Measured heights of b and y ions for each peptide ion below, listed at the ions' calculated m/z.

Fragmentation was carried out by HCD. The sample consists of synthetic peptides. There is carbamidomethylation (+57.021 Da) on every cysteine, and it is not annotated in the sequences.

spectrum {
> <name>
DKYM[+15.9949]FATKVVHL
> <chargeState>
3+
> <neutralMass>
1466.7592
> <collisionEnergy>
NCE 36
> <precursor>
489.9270
mz	Abundance	ion
132.102	22	y1
244.129	19	b2
269.161	100	y2
348.724	7	y6++
368.229	29	y3
384.242	6	y7++
407.193	15	b3
467.298	22	y4
531.294	8	y9++
554.228	20	b4
595.393	14	y5
612.826	10	y10++
696.440	27	y6
767.477	11	y7
873.381	9	b7
914.546	15	y8
}

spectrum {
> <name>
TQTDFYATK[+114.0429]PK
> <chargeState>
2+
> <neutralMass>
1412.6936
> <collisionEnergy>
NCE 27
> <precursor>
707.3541
mz	Abundance	ion
147.113	1	y1
230.114	62	b2
244.166	24	y2
331.161	11	b3
446.188	9	b4
486.303	13	y3
587.351	18	y4
592.801	1	y9++
593.257	5	b5
656.830	2	y10++
658.388	36	y5
756.320	3	b6
821.452	43	y6
827.357	2	b7
928.405	1	b8
968.520	27	y7
1083.547	33	y8
1170.543	4	b9
1184.595	100	y9
}

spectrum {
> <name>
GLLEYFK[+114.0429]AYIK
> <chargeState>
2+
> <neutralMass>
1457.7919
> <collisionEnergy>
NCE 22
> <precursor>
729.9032
mz	Abundance	ion
147.113	38	y1
171.113	19	b2
260.197	21	y2
284.197	35	b3
413.239	43	b4
423.260	31	y3
494.297	32	y4
523.787	6	y7++
576.303	24	b5
588.308	26	y8++
644.850	100	y9++
701.392	17	y10++
723.371	19	b6
736.435	47	y5
883.504	85	y6
965.509	24	b7
1036.546	24	b8
1046.567	100	y7
1175.609	70	y8
1199.609	19	b9
1288.694	16	y9
1312.694	40	b10
}

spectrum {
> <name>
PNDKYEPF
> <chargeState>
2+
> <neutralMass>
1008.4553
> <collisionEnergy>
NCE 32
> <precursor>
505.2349
mz	Abundance	ion
166.086	42	y1
212.103	15	b2
263.139	100	y2
327.130	12	b3
422.695	10	b7++
455.225	11	b4
618.288	10	b5
683.340	3	y5
747.331	41	b6
798.367	5	y6
912.410	13	y7
}

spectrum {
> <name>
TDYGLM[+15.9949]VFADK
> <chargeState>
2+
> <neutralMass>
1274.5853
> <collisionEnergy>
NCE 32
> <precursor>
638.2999
mz	Abundance	ion
147.113	21	y1
217.082	95	b2
262.140	32	y2
333.177	44	y3
363.678	3	y6++
380.145	7	b3
420.220	11	y7++
437.167	13	b4
448.731	2	y8++
480.245	68	y4
530.263	31	y9++
550.251	5	b5
579.314	45	y5
697.286	3	b6
726.349	53	y6
796.355	2	b7
839.433	25	y7
896.455	100	y8
1059.518	36	y9
1174.545	7	y10
}

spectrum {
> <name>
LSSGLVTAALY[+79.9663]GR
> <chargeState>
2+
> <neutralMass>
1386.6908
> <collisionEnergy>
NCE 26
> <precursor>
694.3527
mz	Abundance	ion
175.119	1	y1
201.123	5	b2
232.140	5	y2
345.177	12	b4
458.261	17	b5
465.726	1	y8++
475.170	16	y3
557.329	14	b6
588.254	19	y4
594.295	6	y11++
637.811	3	y12++
658.377	3	b7
659.291	38	y5
729.414	5	b8
730.328	36	y6
800.451	4	b9
831.376	100	y7
913.535	1	b10
930.444	55	y8
1043.529	6	y9
1100.550	8	y10
1187.582	9	y11
1274.614	2	y12
}

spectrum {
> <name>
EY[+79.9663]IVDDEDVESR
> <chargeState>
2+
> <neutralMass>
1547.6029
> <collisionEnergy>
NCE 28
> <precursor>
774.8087
mz	Abundance	ion
175.119	6	y1
262.151	8	y2
373.080	36	b2
391.194	15	y3
486.164	32	b3
490.262	13	y4
605.289	6	y5
734.332	17	y6
849.358	38	y7
964.385	100	y8
1063.454	65	y9
1176.538	28	y10
}

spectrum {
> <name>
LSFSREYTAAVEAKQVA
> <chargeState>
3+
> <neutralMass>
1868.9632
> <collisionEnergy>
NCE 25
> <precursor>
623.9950
mz	Abundance	ion
189.123	16	y2
201.123	24	b2
317.182	8	y3
323.182	4	y6++
372.716	22	y7++
408.235	6	y8++
442.219	6	b7++
445.277	22	y4
492.743	12	b8++
516.314	43	y5
528.261	35	b9++
563.780	57	b10++
613.314	18	b11++
645.357	98	y6
677.836	12	b12++
713.354	8	b13++
718.381	27	y13++
744.425	55	y7
761.897	6	y14++
777.402	27	b14++
815.462	27	y8
835.431	33	y15++
841.431	100	b15++
878.947	18	y16++
883.431	14	b7
886.499	10	y9
890.965	53	b16++
984.479	22	b8
1055.516	29	b9
1126.553	59	b10
1225.621	12	b11
1354.664	6	b12
1425.701	8	b13
}

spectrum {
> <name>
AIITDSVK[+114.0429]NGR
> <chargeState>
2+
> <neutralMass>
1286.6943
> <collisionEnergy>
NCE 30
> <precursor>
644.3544
mz	Abundance	ion
175.119	4	y1
185.128	41	b2
232.140	5	y2
298.213	12	b3
346.183	11	y3
387.714	3	y6++
399.260	6	b4
445.228	5	y7++
495.752	16	y8++
514.287	1	b5
552.294	20	y9++
588.321	25	y4
601.319	1	b6
608.836	2	y10++
687.390	12	y5
774.422	36	y6
889.449	50	y7
990.496	100	y8
1103.580	43	y9
}

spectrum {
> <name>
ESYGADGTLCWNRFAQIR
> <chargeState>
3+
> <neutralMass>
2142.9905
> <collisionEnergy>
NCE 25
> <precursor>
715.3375
mz	Abundance	ion
175.119	2	y1
217.082	7	b2
437.167	1	b4
452.759	2	y7++
508.204	1	b5
545.799	5	y8++
625.814	11	y9++
682.356	16	y10++
732.880	10	y11++
761.391	63	y12++
818.904	100	y13++
854.423	38	y14++
882.934	86	y15++
964.465	26	y16++
1007.981	4	y17++
}

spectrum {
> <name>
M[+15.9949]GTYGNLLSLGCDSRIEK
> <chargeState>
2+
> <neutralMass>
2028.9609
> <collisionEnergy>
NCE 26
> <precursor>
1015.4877
mz	Abundance	ion
147.113	12	y1
205.064	26	b2
306.112	14	b3
632.373	50	y5
753.324	16	b7
781.404	16	y14++
862.935	21	y15++
907.430	15	y7
913.459	16	y16++
942.435	19	b17++
964.452	84	y8
1077.536	30	y9
1164.568	100	y10
1277.652	57	y11
1390.736	32	y12
1398.603	15	b13
1504.779	18	y13
1561.800	26	y14
1724.864	15	y15
1883.863	9	b17
}

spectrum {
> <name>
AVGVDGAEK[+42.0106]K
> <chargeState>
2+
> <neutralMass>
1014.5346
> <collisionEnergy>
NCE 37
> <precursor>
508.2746
mz	Abundance	ion
147.113	8	y1
171.113	48	b2
228.134	49	b3
317.218	53	y2
327.203	3	b4
345.177	3	y6++
394.711	2	y7++
446.261	10	y3
517.298	9	y4
574.320	37	y5
689.346	100	y6
699.331	3	b8
788.415	8	y7
845.436	53	y8
}